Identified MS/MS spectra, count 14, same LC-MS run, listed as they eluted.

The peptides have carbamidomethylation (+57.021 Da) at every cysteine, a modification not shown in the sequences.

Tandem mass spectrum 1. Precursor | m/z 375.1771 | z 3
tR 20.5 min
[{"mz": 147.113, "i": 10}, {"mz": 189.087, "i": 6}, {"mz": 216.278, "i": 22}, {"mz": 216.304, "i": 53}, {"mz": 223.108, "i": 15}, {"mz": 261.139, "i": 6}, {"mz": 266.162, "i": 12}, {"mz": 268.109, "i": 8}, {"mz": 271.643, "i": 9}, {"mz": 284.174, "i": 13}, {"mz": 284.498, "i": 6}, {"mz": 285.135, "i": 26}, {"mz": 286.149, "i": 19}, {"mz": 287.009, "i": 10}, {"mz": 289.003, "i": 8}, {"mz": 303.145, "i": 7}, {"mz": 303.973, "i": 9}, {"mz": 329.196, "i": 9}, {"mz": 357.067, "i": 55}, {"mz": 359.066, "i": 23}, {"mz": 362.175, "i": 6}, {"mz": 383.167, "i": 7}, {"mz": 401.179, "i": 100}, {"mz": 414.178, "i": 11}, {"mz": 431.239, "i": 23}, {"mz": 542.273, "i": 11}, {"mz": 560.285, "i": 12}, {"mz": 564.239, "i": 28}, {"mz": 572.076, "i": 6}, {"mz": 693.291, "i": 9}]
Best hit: REDYEFHK (secure, 99%)
Calculated mass: 1122.5094 Da | Cleavages seen: 6 of 7 | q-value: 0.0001 | Observed mass: 1122.509 Da
What each peak is: b3 at 401.179, b4 at 564.239, FH internal at 285.135, y3 at 431.239, b2 at 286.149, y2 at 284.174, y2-18 at 266.162, y4 at 560.285, EFH internal at 414.178, y4-18 at 542.273, y1 at 147.113, b5 at 693.291, y4-18^2+ at 271.643, b3-18 at 383.167, y5^2+ at 362.175

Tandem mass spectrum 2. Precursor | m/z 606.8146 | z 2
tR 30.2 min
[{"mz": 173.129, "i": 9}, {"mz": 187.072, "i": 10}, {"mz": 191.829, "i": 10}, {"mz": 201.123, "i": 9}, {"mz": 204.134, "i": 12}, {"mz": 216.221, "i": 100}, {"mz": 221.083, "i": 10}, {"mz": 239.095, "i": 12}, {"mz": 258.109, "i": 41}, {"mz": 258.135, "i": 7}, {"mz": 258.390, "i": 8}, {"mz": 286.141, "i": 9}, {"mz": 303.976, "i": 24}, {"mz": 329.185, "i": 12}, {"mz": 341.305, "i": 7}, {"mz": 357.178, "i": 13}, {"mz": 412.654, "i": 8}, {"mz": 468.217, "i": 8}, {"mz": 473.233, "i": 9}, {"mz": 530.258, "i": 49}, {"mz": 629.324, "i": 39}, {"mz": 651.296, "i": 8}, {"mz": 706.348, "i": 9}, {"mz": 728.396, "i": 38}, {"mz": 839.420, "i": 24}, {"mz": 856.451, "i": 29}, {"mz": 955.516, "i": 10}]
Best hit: AGEVQVVGGPDGK (secure, 99%)
Calculated mass: 1211.6146 Da | Cleavages seen: 7 of 12 | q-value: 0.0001 | Observed mass: 1211.615 Da
What each peak is: y6 at 530.258, b3 at 258.109, y7 at 629.324, y8 at 728.396, y9 at 856.451, y9-17 at 839.420, b4 at 357.178, y2 at 204.134, y10 at 955.516, GE internal at 187.072, y5 at 473.233, GEV internal at 286.141, b5-17 at 468.217

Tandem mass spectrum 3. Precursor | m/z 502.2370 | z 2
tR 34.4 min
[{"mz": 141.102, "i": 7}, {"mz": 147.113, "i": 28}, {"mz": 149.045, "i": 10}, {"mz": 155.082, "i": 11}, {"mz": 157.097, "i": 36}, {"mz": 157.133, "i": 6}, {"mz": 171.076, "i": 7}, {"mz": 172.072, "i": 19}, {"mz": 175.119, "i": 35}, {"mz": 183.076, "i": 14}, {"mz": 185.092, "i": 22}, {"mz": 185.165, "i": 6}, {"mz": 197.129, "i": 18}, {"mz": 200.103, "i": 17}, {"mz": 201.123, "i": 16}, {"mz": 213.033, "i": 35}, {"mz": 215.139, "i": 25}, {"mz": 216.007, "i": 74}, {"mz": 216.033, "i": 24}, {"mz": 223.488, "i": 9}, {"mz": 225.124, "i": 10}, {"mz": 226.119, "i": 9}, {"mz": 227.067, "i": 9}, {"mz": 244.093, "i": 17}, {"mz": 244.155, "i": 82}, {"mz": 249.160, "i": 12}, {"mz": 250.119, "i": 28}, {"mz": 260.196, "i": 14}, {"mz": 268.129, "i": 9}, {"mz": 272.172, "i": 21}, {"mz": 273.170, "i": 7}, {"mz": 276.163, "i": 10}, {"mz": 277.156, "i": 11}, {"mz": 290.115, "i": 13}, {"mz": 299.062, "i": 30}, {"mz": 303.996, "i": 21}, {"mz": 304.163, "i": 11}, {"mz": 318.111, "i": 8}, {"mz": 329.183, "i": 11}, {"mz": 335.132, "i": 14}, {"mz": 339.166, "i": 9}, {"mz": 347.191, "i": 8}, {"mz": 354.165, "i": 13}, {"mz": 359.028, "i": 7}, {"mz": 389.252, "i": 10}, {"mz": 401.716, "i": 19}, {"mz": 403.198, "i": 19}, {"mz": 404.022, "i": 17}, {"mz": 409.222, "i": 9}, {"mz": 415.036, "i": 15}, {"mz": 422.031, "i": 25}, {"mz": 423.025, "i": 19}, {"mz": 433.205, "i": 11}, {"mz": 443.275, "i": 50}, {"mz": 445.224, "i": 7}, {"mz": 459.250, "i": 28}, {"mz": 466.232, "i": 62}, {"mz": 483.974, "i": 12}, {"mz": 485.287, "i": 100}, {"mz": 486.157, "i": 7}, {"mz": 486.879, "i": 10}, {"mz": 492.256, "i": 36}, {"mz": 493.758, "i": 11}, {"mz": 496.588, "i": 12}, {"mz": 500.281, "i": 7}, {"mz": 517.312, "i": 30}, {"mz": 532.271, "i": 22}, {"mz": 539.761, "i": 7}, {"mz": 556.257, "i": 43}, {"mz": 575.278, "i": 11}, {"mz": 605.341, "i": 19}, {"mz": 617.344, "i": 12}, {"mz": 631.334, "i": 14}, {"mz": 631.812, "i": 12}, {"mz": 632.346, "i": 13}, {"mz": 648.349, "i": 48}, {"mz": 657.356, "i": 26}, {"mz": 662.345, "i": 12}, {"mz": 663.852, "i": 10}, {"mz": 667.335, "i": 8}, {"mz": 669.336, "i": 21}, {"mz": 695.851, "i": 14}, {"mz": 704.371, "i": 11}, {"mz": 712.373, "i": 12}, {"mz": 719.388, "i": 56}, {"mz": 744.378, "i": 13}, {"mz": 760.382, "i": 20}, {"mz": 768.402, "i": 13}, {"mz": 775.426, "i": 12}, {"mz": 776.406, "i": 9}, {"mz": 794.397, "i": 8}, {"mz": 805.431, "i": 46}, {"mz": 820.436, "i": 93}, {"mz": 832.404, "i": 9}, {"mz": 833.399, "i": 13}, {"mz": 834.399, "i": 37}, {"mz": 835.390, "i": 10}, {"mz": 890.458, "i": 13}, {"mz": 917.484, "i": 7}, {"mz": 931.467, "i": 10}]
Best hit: GNYIM(ox)YAR (probable, 90%)
Calculated mass: 1002.4593 Da | Cleavages seen: 5 of 7 | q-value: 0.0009 | Observed mass: 1002.459 Da
What each peak is: y4 at 556.257, y4-64 at 492.256, y1 at 175.119, y5 at 669.336, b2 at 172.072, y5-64 at 605.341, b3 at 335.132, y6-64 at 768.402, y3 at 409.222, y6 at 832.404, b3-17 at 318.111

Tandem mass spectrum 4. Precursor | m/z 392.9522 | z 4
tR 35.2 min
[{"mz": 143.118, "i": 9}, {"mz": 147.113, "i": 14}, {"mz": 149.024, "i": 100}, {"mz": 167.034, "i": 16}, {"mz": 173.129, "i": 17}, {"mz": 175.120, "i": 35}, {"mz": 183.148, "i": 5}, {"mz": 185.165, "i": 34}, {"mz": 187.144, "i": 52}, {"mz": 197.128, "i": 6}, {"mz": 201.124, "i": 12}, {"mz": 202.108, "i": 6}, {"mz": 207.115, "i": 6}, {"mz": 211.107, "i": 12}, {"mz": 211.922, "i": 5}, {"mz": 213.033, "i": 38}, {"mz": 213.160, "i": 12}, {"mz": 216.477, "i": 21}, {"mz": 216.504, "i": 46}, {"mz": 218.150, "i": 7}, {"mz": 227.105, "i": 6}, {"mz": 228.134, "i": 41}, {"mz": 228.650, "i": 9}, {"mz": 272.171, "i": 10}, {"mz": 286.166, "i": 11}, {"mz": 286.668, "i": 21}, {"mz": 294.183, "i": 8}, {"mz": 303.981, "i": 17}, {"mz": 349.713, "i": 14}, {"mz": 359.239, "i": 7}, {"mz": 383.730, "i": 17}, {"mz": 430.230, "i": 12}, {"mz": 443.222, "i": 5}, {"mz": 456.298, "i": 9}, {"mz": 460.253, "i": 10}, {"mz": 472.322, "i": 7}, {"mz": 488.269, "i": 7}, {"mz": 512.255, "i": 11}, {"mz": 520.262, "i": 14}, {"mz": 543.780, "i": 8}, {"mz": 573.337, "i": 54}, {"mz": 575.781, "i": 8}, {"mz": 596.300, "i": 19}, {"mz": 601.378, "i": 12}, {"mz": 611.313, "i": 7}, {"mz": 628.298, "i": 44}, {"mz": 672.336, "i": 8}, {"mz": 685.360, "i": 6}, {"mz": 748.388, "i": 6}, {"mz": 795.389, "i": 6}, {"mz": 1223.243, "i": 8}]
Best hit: VTLSEGPHHVAM(ox)FK (secure, 99%)
Calculated mass: 1567.7817 Da | Cleavages seen: 9 of 13 | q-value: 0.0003 | Observed mass: 1567.780 Da
What each peak is: y11^2+ at 628.298, y11-64^2+ at 596.300, a2 at 173.129, y9^2+ at 520.262, y1 at 147.113, b2 at 201.124, y4 at 512.255, y10-18^2+ at 575.781, y2 at 294.183, y5 at 611.313, y6 at 748.388, y7^2+ at 443.222

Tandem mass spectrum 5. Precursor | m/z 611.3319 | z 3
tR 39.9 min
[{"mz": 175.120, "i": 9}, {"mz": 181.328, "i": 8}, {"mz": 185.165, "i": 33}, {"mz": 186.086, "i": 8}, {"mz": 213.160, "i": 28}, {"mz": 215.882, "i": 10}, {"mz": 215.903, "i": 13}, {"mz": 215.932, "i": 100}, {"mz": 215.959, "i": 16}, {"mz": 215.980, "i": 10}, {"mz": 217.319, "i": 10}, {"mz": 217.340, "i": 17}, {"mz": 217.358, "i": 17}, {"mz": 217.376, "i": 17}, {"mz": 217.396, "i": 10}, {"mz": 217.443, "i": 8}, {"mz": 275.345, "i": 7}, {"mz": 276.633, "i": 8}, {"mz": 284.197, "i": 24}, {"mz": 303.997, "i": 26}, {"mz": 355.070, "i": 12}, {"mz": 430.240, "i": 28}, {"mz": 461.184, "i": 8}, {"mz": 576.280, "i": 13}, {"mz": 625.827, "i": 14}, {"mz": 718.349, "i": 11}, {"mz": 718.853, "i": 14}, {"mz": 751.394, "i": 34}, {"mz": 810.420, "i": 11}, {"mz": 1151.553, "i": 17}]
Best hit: VIAINAVGQSQPSHPSAR (probable, 90%)
Calculated mass: 1830.9700 Da | Cleavages seen: 8 of 17 | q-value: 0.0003 | Observed mass: 1830.974 Da
What each peak is: y7 at 751.394, a2 at 185.165, y4 at 430.240, b2 at 213.160, b3 at 284.197, y11 at 1151.553, y12^2+ at 625.827, y14^2+ iso1 at 718.853, y11^2+ at 576.280, y14^2+ at 718.349, y16^2+ at 810.420, y1 at 175.120, NA internal at 186.086

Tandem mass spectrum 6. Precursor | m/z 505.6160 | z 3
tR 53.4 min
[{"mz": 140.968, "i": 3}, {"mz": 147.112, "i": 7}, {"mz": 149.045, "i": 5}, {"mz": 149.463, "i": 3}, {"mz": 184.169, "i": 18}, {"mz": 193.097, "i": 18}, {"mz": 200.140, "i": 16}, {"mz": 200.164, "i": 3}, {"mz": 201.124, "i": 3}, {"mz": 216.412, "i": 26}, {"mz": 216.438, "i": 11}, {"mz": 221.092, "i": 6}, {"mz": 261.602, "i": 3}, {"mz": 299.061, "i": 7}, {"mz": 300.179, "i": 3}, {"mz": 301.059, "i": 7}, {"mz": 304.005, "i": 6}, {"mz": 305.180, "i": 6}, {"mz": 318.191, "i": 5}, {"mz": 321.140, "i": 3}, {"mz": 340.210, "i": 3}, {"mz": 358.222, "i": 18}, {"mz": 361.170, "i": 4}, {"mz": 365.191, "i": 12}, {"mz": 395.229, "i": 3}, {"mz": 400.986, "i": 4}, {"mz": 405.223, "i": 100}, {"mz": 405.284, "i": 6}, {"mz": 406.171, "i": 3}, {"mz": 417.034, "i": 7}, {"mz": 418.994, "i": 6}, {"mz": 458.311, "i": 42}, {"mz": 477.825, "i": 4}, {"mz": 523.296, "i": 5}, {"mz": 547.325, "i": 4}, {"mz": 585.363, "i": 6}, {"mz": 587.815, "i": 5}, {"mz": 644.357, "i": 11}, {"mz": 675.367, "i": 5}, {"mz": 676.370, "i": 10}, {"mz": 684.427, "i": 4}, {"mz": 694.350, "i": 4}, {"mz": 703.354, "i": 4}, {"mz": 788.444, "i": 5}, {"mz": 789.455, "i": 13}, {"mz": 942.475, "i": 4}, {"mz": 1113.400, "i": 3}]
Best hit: NILESHHVPELVK (probable, 90%)
Calculated mass: 1513.8253 Da | Cleavages seen: 7 of 12 | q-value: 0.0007 | Observed mass: 1513.826 Da
What each peak is: a2 at 200.140, y11^2+ at 644.357, y1 at 147.112, y5 at 585.363, y10^2+ at 587.815, y9^2+ at 523.296, y6 at 684.427, b6 at 694.350

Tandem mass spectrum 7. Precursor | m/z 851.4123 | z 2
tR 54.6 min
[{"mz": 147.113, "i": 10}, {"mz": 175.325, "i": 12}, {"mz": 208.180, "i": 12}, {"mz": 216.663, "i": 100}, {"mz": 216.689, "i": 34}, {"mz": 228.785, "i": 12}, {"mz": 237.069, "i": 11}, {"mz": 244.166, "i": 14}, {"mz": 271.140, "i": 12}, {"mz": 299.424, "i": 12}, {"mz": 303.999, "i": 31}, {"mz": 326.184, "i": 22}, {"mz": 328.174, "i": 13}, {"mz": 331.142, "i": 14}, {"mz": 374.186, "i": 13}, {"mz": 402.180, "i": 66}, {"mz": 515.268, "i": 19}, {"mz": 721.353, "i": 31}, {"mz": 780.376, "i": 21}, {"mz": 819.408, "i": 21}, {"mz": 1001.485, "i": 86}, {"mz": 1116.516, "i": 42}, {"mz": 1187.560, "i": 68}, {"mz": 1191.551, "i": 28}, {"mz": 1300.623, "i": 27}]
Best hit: AGMAAIADPENNTDLAK (probable, 90%)
Calculated mass: 1700.8039 Da | Cleavages seen: 6 of 16 | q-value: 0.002 | Observed mass: 1700.810 Da
What each peak is: y9 at 1001.485, y11 at 1187.560, b5 at 402.180, y10 at 1116.516, y12 at 1300.623, b9-18 at 780.376, b6 at 515.268, b4 at 331.142, a5 at 374.186, y1 at 147.113

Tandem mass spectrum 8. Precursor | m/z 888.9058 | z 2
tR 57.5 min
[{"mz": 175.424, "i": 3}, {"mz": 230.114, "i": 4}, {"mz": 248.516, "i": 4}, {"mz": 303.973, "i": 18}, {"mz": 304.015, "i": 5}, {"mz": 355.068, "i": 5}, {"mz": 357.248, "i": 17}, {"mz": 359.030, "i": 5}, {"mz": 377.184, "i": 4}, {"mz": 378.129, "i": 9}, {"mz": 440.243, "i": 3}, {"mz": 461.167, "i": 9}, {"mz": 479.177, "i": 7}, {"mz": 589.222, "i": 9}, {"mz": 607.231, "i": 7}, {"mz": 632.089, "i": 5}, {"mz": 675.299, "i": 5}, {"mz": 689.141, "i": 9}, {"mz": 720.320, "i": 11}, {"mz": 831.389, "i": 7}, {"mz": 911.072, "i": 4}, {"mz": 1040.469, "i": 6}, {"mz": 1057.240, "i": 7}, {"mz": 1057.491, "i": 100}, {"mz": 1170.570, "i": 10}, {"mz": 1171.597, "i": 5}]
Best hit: DDFTQIPEGVNGAEER (probable, 90%)
Calculated mass: 1775.7962 Da | Cleavages seen: 6 of 15 | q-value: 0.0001 | Observed mass: 1775.797 Da
What each peak is: y10 at 1057.491, b6 at 720.320, y11 at 1170.570, b3 at 378.129, b4-18 at 461.167, b5-18 at 589.222, b5 at 607.231, b4 at 479.177, y8 at 831.389, y10-17 at 1040.469, y6 at 675.299, TQ internal at 230.114, FTQ internal at 377.184

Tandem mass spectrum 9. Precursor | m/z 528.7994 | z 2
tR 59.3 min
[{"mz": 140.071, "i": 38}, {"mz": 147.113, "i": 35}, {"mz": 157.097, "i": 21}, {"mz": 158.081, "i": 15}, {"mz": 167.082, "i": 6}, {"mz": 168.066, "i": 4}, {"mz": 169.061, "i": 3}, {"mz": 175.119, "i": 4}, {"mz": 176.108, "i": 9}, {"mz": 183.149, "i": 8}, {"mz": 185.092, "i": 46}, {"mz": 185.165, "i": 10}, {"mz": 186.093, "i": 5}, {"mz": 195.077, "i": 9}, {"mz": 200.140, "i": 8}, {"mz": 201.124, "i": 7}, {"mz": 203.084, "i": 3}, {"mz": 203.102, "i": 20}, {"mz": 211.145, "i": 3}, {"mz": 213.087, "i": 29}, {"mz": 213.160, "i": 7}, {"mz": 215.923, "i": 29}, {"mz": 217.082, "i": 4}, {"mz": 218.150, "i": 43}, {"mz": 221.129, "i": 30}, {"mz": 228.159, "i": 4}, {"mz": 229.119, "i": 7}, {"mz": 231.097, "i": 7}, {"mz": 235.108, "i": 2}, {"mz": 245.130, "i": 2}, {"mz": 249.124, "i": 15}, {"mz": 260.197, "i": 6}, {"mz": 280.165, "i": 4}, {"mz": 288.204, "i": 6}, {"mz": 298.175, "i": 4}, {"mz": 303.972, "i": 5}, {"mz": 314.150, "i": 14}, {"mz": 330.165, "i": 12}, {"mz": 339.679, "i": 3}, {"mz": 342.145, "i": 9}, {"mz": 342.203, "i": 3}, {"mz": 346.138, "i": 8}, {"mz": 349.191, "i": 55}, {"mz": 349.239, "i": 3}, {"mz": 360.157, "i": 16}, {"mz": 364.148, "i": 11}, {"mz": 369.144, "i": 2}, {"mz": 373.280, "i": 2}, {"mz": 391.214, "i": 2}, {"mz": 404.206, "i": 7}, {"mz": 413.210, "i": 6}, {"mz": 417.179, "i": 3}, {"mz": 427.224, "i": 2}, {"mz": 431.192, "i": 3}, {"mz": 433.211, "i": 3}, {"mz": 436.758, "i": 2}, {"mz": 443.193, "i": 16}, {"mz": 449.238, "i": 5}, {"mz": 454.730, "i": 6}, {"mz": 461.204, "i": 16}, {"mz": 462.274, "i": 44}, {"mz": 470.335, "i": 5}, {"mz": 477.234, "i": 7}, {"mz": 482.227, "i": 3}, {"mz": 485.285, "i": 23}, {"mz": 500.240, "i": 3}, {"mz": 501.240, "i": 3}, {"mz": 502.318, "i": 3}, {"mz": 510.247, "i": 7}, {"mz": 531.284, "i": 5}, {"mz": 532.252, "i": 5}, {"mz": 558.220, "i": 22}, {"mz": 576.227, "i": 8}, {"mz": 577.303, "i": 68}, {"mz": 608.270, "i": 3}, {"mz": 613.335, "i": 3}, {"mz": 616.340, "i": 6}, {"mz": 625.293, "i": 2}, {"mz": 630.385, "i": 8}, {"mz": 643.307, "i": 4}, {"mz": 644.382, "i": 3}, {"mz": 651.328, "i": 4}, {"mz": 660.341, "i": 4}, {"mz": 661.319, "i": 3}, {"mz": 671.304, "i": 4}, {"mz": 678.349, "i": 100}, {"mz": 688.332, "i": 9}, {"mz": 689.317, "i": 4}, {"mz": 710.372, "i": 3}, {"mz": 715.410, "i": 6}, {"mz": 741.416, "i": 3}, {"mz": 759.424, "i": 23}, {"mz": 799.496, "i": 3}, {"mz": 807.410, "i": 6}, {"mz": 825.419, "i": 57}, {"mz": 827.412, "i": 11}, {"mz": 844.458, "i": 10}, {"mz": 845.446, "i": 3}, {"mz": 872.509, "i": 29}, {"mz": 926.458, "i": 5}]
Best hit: SPLEQELLK (secure, 99%)
Calculated mass: 1055.5863 Da | Cleavages seen: 8 of 8 | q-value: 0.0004 | Observed mass: 1055.584 Da
What each peak is: b2 at 185.092, y1 at 147.113, y7 at 872.509, y8^2+ at 485.285, y6 at 759.424, a2 at 157.097, y5 at 630.385, y2 at 260.197, b2-18 at 167.082, b3-18 at 280.165, b3 at 298.175, y4 at 502.318, y6-18 at 741.416, y3 at 373.280, b4 at 427.224, y7^2+ at 436.758
Likely also present: ETFTDIMAK/2 at m/z 528.26, with y2 at 218.150, b2 at 231.097, y3 at 349.191, y4 at 462.274, y5 at 577.303, y6 at 678.349, y7 at 825.419

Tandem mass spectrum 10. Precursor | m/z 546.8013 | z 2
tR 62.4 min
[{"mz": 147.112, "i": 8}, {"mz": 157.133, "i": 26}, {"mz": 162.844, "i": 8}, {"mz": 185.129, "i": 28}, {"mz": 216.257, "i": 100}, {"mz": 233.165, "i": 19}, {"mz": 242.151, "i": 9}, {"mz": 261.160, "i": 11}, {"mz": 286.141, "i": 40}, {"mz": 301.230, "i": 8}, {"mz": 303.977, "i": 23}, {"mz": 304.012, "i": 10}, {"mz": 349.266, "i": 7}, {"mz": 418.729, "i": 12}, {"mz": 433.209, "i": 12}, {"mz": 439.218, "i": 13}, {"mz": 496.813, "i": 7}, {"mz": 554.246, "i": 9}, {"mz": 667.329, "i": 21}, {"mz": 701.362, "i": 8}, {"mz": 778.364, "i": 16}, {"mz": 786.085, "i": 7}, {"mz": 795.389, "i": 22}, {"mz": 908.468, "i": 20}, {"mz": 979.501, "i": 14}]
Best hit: LAIQLDYEK (secure, 99%)
Calculated mass: 1091.5863 Da | Cleavages seen: 7 of 8 | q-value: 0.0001 | Observed mass: 1091.588 Da
What each peak is: b2 at 185.129, a2 at 157.133, y6 at 795.389, y5 at 667.329, y7 at 908.468, y6-17 at 778.364, y8 at 979.501, y3 at 439.218, y4 at 554.246, y1 at 147.112

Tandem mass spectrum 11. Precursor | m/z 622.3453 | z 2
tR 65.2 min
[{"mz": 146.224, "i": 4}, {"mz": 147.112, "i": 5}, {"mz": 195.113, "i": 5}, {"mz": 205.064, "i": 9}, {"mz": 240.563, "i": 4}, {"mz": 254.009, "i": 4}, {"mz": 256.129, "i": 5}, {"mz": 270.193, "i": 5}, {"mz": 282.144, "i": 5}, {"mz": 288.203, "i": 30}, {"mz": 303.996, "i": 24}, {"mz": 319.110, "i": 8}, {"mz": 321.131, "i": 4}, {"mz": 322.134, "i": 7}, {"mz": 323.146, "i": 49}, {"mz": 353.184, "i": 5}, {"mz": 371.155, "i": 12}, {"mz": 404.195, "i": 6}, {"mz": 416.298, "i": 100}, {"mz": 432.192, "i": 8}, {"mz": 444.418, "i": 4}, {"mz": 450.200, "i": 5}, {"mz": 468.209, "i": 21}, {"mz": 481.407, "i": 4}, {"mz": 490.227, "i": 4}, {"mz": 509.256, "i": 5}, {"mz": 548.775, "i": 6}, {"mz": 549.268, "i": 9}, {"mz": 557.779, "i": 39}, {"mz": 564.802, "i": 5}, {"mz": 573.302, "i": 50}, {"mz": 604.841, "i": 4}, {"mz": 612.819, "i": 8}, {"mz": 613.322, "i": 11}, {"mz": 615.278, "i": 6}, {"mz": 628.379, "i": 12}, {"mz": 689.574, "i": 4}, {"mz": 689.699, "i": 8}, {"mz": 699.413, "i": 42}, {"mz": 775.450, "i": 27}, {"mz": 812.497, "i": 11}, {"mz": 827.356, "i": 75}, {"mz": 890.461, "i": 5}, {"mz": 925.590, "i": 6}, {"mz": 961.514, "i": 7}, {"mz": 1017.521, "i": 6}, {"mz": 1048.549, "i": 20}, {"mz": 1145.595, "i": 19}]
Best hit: M(ox)GNIIPINVTR (probable, 90%)
Calculated mass: 1242.6754 Da | Cleavages seen: 4 of 10 | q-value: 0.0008 | Observed mass: 1242.676 Da
What each peak is: y6 at 699.413, y7 at 812.497, b2 at 205.064, b4 at 432.192, b3 at 319.110, y8 at 925.590, a4 at 404.195

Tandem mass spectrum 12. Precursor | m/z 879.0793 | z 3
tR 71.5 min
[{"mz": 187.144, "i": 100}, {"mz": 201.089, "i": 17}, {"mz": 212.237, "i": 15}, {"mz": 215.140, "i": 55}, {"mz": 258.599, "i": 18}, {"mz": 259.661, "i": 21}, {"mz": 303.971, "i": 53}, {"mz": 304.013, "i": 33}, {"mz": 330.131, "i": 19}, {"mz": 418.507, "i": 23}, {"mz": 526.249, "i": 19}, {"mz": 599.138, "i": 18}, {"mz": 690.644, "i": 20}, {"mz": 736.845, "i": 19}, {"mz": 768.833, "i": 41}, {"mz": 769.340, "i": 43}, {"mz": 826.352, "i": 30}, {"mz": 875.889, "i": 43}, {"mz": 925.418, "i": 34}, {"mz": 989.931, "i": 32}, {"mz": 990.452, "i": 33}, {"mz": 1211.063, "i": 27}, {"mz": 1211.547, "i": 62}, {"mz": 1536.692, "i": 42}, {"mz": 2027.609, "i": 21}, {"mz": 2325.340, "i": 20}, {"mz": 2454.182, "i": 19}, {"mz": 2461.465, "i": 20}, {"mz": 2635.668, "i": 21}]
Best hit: TLAEEIEVVDGPDDNGEM(ox)FTRPGK (probable, 90%)
Calculated mass: 2634.2119 Da | Cleavages seen: 6 of 23 | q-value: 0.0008 | Observed mass: 2634.216 Da
What each peak is: a2 at 187.144, b2 at 215.140, y14^2+ iso1 at 769.340, y16^2+ at 875.889, y14 at 1536.692, y14^2+ at 768.833, y17^2+ at 925.418, y18^2+ at 989.931, y15^2+ at 826.352, y22^2+ at 1211.063, y14-64^2+ at 736.845, AEE internal at 330.131, b5-18 at 526.249

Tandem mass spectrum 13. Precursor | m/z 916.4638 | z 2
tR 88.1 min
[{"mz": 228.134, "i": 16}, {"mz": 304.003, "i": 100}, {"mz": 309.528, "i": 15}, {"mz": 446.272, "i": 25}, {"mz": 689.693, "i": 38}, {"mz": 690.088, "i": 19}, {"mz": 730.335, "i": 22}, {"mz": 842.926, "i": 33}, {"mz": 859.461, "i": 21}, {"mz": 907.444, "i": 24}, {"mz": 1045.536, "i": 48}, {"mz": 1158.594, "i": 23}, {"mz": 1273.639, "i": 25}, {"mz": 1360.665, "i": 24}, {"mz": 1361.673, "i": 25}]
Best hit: FPGGLSDLGENIADTAVR (probable, 90%)
Calculated mass: 1830.9112 Da | Cleavages seen: 6 of 17 | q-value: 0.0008 | Observed mass: 1830.913 Da
What each peak is: y10 at 1045.536, y17^2+ at 842.926, y12 at 1273.639, y4 at 446.272, y13 iso1 at 1361.673, y13 at 1360.665, y8 at 859.461, NI internal at 228.134

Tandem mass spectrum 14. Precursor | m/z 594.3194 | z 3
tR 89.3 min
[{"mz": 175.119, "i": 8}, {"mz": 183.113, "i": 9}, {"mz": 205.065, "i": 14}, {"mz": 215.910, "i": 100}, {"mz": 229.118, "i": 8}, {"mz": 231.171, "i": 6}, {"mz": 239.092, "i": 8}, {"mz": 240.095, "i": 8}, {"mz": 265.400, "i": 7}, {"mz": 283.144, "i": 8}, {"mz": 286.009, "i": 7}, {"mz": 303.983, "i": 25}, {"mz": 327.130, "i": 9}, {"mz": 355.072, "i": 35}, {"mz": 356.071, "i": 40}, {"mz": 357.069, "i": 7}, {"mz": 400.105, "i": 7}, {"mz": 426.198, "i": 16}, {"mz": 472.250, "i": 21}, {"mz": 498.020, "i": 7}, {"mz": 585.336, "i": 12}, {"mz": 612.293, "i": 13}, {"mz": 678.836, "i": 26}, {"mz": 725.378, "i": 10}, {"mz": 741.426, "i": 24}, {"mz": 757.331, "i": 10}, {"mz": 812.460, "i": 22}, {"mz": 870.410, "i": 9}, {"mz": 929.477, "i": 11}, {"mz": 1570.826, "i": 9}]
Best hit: LDQEAEALVAGVLPAER (secure, 99%)
Calculated mass: 1779.9367 Da | Cleavages seen: 8 of 16 | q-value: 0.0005 | Observed mass: 1779.936 Da
What each peak is: y7 at 741.426, y8 at 812.460, y4 at 472.250, y5 at 585.336, b7 at 757.331, b8 at 870.410, y1 at 175.119, b2 at 229.118

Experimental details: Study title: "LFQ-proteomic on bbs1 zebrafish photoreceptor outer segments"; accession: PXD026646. Material from Danio rerio was analysed. Study of the role of Bbs1/BBSome in zebrafish photoreceptor outer segment protein composition. Outer segments were mechanically isolated and sucrose-gradient enriched from adult (5 month) zygotic bbs1 mutants and wild-type sibling controls (4 pooled samples each) and analysed by label-free quantitative proteomics. Experimental condition: material: photoreceptor outer segments (retina); genotype: bbs1 knockout; time: adult, 5 months; extract: sucrose gradient enriched outer segments. enzyme=trypsin. Recorded with HCD fragmentation (instrument: Q Exactive HF).